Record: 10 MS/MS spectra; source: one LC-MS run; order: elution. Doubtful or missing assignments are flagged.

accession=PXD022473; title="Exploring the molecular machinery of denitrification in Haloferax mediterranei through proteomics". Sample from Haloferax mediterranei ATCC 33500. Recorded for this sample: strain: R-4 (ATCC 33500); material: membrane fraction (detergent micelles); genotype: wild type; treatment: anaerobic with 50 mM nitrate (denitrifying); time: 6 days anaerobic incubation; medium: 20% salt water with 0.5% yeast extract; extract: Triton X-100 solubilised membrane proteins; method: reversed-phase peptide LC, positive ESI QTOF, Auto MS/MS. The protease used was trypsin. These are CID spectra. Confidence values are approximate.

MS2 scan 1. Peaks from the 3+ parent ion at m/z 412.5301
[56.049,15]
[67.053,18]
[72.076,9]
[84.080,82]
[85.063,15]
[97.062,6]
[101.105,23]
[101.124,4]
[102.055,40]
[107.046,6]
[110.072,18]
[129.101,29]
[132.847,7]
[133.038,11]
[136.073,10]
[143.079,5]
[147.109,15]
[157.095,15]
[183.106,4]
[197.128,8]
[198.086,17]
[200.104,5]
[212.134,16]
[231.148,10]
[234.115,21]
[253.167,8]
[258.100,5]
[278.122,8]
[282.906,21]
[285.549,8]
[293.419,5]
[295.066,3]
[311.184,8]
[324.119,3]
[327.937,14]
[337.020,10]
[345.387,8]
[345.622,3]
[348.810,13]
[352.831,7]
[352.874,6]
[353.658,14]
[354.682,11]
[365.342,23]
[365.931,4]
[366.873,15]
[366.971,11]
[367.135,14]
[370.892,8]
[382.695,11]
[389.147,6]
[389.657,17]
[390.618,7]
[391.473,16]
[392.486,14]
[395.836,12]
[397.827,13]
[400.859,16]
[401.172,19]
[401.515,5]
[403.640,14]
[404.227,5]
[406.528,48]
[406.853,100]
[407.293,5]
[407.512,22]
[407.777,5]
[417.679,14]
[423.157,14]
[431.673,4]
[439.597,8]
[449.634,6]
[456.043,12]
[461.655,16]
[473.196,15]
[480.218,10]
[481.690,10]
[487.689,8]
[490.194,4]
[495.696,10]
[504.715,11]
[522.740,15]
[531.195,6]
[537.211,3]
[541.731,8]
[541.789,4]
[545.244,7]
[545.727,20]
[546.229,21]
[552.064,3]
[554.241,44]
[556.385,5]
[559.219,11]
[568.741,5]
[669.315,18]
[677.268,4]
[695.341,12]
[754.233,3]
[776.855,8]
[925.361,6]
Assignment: no confident match

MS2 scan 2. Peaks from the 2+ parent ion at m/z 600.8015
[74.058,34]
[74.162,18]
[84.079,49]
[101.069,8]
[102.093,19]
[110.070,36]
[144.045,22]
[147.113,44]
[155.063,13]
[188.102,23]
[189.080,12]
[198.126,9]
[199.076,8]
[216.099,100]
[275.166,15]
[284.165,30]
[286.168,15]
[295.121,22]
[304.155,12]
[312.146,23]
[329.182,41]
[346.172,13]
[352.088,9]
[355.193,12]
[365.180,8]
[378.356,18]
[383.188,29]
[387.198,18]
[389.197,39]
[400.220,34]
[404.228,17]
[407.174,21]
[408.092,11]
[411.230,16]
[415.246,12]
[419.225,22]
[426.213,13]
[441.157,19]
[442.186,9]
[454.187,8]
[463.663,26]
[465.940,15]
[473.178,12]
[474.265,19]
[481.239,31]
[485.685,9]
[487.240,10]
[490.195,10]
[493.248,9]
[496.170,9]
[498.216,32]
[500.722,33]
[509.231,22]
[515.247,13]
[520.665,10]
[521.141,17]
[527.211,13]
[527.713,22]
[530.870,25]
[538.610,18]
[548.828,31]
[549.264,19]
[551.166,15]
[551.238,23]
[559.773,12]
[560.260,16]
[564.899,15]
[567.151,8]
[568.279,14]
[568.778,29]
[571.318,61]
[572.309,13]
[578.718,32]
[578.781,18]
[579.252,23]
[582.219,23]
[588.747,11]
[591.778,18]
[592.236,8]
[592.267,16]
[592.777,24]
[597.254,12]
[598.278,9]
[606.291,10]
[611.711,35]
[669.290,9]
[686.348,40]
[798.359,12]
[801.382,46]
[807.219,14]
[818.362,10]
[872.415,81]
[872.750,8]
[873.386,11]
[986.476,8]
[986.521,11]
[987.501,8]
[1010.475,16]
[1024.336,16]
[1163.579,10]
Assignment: TNLADDPAVER
Assignment confidence: very high
Mods: none | Monoisotopic mass: 1199.5782 Da | Precursor error: +8.5 ppm | Bond coverage: 7 of 10 | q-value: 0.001 | Protein's organism: Haloferax mediterranei | Peptide ends: one end was not made by the enzyme | Order not shown by the fragments: T1-N2, V9-R11
Fragment matches: a2 (188.102), b2 (216.099), y5++ (286.168), b3 (329.182), b4-NH3 (383.188), b4 (400.220), y4 (474.265), y9++ (493.248), b5-NH3 (498.216), b5 (515.247), y5 (571.318), y6 (686.348), b8 (798.359), y7 (801.382), y8 (872.415)

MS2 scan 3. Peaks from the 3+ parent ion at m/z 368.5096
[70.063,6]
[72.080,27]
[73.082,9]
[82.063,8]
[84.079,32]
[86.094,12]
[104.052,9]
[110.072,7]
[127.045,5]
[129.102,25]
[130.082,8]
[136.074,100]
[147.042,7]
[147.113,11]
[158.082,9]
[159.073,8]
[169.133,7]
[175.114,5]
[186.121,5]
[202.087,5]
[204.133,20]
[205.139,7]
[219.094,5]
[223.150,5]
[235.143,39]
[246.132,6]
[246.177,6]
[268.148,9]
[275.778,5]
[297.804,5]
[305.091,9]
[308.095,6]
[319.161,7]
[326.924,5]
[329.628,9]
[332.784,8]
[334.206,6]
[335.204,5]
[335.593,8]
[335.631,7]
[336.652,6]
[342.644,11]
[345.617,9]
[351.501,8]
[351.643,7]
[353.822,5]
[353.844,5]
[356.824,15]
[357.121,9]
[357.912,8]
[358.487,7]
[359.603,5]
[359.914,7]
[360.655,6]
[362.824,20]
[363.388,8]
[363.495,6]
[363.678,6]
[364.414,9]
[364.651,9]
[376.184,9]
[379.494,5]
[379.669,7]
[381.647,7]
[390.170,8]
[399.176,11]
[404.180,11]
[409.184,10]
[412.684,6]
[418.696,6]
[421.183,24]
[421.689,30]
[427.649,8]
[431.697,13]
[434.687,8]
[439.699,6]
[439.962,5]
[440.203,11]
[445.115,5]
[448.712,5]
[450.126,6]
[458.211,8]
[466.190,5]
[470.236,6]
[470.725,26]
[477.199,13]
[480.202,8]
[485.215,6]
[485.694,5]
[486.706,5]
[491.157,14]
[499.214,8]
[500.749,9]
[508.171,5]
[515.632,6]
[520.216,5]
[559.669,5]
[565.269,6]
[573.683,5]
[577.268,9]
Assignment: no peptide assigned

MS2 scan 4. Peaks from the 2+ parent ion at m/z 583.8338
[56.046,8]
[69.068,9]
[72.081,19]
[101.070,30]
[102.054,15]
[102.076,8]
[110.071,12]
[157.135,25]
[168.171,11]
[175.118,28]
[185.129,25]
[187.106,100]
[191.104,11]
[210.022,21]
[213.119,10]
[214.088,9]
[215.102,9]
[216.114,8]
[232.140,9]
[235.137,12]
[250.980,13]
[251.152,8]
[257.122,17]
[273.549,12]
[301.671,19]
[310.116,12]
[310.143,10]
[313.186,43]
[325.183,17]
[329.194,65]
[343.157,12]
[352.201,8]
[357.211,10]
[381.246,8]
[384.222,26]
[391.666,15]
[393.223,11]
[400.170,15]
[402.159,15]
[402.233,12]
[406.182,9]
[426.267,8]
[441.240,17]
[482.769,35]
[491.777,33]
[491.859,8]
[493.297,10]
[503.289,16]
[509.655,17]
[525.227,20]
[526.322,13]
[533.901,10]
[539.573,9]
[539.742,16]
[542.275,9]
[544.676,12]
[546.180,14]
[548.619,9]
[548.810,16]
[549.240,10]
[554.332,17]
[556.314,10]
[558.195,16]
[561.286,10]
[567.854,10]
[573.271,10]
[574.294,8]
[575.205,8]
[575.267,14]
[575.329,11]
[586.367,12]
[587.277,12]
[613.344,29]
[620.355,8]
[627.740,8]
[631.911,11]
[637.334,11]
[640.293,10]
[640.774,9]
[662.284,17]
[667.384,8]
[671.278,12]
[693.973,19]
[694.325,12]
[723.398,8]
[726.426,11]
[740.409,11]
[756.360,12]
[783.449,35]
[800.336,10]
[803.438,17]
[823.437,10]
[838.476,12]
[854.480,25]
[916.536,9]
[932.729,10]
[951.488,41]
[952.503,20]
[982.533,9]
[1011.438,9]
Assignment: AIQAGIGQVPGR
Assignment confidence: very high
Mods: none | Monoisotopic mass: 1165.6568 Da | Precursor error: -3.2 ppm | Bond coverage: 9 of 11 | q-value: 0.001 | Protein's organism: Haloferax mediterranei | Peptide ends: one end was not made by the enzyme | Order not shown by the fragments: A1-I2, Q8-V9
Fragment matches: V immonium (72.081), Q immonium (101.070), a2 (157.135), y1 (175.118), b2 (185.129), y2 (232.140), internal QAG (257.122), b3 (313.186), y3 (329.194), b4 (384.222), b5 (441.240), y10++ (491.777), b6 (554.332), y5 (556.314), precursor-NH3++ (575.329), y6 (613.344), y7 (726.426), y8 (783.449), b9 (838.476), y9 (854.480), y10 (982.533)

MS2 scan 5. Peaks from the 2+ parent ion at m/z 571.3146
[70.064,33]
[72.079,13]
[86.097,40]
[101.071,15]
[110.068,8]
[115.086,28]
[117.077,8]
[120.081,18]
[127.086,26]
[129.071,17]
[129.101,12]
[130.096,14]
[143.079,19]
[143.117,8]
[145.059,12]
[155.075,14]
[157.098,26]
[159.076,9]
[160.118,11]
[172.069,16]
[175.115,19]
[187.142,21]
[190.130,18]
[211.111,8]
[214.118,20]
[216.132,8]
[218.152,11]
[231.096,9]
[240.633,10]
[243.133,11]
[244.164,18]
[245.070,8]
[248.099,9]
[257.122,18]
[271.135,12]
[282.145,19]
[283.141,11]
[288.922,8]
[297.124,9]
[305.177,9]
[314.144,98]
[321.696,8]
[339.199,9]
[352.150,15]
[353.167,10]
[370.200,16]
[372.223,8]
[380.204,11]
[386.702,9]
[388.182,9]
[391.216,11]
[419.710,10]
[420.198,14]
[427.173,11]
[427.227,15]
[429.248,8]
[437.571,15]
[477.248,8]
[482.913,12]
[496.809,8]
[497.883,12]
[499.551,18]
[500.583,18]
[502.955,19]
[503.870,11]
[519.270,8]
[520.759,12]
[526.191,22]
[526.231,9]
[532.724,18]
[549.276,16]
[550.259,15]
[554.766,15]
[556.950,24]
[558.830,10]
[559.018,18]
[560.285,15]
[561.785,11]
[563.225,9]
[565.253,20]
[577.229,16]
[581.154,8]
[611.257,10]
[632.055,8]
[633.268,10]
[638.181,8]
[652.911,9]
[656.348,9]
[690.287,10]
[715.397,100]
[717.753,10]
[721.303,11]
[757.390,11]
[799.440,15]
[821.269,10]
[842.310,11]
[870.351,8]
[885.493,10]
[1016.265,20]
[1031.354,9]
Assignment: (+43.01)-VNGIPVVDGTK
Assignment confidence: high
Mods: carbamylation on the N-terminus | Monoisotopic mass: 1140.6139 Da | Precursor error: +0.7 ppm | Bond coverage: 7 of 10 | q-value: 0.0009 | Protein's organism: Haloferax mediterranei | Order not shown by the fragments: P5-V6, G9-K11
Fragment matches: P immonium (70.064), V immonium (72.079), L/I immonium (86.097), a1 (115.086), y1-H2O (129.101), b1 (143.079), b2 (257.122), b3-NH3 (297.124), y3 (305.177), b3 (314.144), y4 (420.198), b4 (427.227), y5 (519.270), y7 (715.397), y9 (885.493)

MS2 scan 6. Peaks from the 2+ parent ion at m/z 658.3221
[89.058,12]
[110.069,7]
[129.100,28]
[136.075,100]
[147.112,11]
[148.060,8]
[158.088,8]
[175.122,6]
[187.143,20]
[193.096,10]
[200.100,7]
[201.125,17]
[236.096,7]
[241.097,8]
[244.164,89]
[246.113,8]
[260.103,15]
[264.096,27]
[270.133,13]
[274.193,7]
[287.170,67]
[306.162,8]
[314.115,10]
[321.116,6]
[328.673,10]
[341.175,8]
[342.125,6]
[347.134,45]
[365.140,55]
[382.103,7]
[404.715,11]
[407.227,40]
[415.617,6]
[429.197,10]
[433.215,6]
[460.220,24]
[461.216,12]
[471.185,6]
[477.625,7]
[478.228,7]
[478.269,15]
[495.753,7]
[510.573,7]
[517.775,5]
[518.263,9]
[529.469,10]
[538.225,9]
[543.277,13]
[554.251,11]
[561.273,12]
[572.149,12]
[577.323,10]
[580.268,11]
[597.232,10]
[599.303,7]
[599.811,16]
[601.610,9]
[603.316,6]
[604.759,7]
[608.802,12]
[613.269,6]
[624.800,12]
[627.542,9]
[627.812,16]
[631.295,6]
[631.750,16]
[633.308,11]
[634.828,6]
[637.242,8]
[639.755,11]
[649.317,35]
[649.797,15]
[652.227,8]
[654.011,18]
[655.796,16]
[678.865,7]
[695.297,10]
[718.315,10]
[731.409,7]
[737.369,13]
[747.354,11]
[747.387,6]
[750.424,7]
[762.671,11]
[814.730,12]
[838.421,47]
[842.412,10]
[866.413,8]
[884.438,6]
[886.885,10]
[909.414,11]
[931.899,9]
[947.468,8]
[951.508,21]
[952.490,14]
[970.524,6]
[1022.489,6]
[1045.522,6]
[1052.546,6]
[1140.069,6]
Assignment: (+43.01)-GYTLTC(+57.02)VAYPK
Assignment confidence: high
Mods: carbamylation on the N-terminus and carbamidomethylation on C6 | Monoisotopic mass: 1314.6278 Da | Precursor error: +1.4 ppm | Bond coverage: 8 of 10 | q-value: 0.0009 | Protein's organism: Haloferax mediterranei | Order not shown by the fragments: G1-Y2, C6-V7
Fragment matches: Y immonium (136.075), y1 (147.112), y2 (244.164), b2 (264.096), b3-H2O (347.134), b3 (365.140), y3 (407.227), b4-H2O (460.220), b4 (478.228), y4 (478.269), y9-H2O++ (517.775), y9-NH3++ (518.263), b5-H2O (561.273), y10-H2O++ (599.303), precursor-H2O++ (649.317), precursor-NH3++ (649.797), y6 (737.369), y7 (838.421), b8 (909.414), y8 (951.508), y9 (1052.546)

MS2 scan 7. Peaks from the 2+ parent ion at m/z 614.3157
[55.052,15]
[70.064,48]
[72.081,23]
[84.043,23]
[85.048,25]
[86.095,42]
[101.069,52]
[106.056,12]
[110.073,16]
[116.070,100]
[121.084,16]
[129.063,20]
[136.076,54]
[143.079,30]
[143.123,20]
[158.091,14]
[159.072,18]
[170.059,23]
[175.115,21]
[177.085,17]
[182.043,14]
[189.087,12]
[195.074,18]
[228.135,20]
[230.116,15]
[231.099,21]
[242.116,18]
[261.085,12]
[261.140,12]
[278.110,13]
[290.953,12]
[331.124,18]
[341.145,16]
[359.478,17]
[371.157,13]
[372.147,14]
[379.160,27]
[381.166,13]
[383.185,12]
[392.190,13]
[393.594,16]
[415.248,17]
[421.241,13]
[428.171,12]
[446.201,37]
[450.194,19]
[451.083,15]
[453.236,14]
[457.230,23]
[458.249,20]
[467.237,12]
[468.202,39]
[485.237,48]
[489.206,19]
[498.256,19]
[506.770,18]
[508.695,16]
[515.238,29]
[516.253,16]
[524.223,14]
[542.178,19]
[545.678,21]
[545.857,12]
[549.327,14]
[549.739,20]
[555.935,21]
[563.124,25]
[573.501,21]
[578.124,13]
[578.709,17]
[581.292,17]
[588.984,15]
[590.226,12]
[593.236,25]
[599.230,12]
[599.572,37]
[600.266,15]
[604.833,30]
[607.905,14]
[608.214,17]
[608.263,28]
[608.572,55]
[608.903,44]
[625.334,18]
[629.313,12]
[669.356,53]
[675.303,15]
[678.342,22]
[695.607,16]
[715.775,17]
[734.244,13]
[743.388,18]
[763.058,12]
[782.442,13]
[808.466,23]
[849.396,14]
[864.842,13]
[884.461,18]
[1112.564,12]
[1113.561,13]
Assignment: GAENIIAINTDP
Assignment confidence: very high
Mods: none | Monoisotopic mass: 1226.6143 Da | Precursor error: +2.1 ppm | Bond coverage: 6 of 11 | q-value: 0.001 | Protein's organism: Haloferax mediterranei | Peptide ends: one end was not made by the enzyme | Order not shown by the fragments: G1-N4, I6-A7, N9-T10
Fragment matches: P immonium (70.064), E-H2O immonium (84.043), L/I immonium (86.095), a2 (101.069), y1 (116.070), a3 (230.116), y2 (231.099), internal NTD (331.124), b4 (372.147), y4-H2O (428.171), b5-NH3 (468.202), b5 (485.237), b6-NH3 (581.292), b7 (669.356), y7 (743.388), b8 (782.442), b11 (1112.564), b11 isotope (1113.561)

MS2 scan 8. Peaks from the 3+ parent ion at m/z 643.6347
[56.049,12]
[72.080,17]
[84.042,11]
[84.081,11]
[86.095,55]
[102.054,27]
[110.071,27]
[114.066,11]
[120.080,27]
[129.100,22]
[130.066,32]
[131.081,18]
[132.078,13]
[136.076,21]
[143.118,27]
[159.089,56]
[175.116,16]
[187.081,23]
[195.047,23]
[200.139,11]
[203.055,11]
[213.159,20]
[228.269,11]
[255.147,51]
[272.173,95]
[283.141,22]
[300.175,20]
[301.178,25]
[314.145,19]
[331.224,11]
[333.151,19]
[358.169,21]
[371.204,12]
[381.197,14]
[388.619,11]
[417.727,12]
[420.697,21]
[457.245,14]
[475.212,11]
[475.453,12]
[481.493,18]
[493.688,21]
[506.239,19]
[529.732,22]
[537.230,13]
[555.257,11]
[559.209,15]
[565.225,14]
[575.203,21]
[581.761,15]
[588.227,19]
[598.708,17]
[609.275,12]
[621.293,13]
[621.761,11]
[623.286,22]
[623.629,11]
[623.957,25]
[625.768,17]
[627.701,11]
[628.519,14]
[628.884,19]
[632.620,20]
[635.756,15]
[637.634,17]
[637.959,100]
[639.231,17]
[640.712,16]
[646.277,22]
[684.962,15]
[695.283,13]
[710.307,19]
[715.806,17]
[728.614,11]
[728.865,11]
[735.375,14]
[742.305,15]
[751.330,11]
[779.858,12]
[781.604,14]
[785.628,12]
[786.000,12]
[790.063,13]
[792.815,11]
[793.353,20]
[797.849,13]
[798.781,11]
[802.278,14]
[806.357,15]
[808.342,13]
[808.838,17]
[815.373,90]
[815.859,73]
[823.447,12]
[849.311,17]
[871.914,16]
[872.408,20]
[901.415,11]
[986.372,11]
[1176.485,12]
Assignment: unknown

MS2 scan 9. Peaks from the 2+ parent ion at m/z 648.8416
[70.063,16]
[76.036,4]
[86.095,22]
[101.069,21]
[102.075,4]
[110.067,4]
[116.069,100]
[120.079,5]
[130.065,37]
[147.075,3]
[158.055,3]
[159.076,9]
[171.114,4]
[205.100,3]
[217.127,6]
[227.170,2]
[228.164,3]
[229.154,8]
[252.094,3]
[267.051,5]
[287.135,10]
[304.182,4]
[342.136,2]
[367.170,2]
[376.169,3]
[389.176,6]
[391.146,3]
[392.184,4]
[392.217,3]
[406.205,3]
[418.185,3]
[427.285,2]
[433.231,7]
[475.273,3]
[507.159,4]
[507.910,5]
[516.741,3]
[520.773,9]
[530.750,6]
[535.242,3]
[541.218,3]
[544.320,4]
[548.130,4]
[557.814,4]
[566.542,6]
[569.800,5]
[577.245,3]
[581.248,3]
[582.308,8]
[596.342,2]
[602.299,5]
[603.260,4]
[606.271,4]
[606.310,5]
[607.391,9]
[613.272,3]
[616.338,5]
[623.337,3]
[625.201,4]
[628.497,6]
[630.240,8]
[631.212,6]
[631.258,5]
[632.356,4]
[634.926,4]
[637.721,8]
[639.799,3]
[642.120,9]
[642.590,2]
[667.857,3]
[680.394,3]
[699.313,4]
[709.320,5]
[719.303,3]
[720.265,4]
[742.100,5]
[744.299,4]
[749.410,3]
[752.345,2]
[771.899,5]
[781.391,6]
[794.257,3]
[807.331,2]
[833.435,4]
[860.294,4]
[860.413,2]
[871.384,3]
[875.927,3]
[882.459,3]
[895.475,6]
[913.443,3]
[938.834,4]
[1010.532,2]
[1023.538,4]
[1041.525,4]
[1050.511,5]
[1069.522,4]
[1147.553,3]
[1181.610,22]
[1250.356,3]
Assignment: SAQFPLHTWLP
Assignment confidence: high
Mods: none | Monoisotopic mass: 1295.6663 Da | Precursor error: +1.8 ppm | Bond coverage: 6 of 10 | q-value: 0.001 | Protein's organism: Haloferax mediterranei | Peptide ends: one end was not made by the enzyme | Order not shown by the fragments: S1-A2, F4-H7
Fragment matches: P immonium (70.063), L/I immonium (86.095), y1 (116.069), F immonium (120.079), b2 (159.076), y2 (229.154), b3 (287.135), y9++ (569.800), b10-H2O++ (582.308), b7 (781.391), b8 (882.459), y8 (1010.532), b9-H2O (1050.511), b10 (1181.610)

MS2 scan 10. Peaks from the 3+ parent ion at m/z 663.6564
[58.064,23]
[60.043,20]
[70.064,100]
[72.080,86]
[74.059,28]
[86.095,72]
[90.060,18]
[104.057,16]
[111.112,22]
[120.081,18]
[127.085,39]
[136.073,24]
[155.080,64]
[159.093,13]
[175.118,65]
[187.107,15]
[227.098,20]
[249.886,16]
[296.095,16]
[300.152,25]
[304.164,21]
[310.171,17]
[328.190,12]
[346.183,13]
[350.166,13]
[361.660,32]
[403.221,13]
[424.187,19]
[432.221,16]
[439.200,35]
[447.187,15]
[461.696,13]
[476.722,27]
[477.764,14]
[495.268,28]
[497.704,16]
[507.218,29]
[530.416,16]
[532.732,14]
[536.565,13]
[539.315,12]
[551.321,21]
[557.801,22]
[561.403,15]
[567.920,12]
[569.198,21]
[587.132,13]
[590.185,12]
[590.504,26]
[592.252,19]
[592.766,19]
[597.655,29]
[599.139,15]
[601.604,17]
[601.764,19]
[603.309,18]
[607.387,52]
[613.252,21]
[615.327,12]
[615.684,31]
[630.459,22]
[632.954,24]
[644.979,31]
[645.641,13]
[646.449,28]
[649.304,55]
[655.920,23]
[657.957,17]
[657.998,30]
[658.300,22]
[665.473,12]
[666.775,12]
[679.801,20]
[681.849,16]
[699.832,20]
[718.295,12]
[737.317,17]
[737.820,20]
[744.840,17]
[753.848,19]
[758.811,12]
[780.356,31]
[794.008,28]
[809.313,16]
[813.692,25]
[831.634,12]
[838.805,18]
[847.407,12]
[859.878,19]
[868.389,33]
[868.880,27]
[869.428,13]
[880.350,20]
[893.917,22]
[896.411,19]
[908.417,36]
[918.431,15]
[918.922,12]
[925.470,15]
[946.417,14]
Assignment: unidentified